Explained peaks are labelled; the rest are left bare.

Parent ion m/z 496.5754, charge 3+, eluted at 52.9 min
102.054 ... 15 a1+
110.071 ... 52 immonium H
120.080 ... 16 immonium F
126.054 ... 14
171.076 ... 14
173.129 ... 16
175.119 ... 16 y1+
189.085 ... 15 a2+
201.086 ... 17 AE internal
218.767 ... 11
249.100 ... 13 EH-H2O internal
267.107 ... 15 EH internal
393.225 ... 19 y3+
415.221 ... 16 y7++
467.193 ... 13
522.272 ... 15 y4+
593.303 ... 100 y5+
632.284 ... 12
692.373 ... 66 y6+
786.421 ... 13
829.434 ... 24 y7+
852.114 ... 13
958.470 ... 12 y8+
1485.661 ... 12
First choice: ESLAEEHVAEFAR [very high, 99%]
PTMs: none | Chemical formula: C64H98N18O23 | Monoisotopic mass: 1486.7052 Da | Source protein: PstS family phosphate ABC transporter substrate-binding protein (JK351_13125, A0A8T5D0W3) | Location: 292-304 | Neutral mass: 1486.704 Da | Residues whose order the peaks leave open: E1-E5, F11-A12

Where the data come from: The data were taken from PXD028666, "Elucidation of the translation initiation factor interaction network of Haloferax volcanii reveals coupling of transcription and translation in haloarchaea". The sample was prepared from Haloferax volcanii. Experimental condition: material: cytoplasmic extract, nickel affinity eluate; extract: His6-tag co-affinity isolation, tryptic digest. Proteolysis: trypsin. The peptide ions were fragmented by HCD; the mass spectrometer was LTQ Orbitrap Velos.